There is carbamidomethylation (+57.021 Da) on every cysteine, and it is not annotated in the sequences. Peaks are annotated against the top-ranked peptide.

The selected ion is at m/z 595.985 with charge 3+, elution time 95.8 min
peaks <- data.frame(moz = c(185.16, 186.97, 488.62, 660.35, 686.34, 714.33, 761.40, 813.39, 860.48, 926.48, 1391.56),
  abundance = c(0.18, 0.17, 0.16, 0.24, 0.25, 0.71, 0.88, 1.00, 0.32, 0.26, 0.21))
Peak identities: 660.35 [y6], 714.33 [b7], 761.40 [y7], 813.39 [b8], 860.48 [y8], 926.48 [b9]
Best candidate: SGHIGDFVIVTEEAIAK (90%)
Modifications: none
Chemical formula: C80H128N20O26
Bonds covered: 5 of 16
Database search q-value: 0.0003
Protein match: Alanine--tRNA ligase (RvY_15107-1, A0A1D1W0P8)
Position in protein: 733-749
Observed mass: 1784.933 Da

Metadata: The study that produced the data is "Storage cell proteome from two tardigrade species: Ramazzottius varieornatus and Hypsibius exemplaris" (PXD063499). Species listed for the study: Ramazzottius varieornatus and Hypsibius exemplaris. Proteolysis: trypsin. Mass spectrometer: Orbitrap Exploris 480. Fragmentation method: HCD.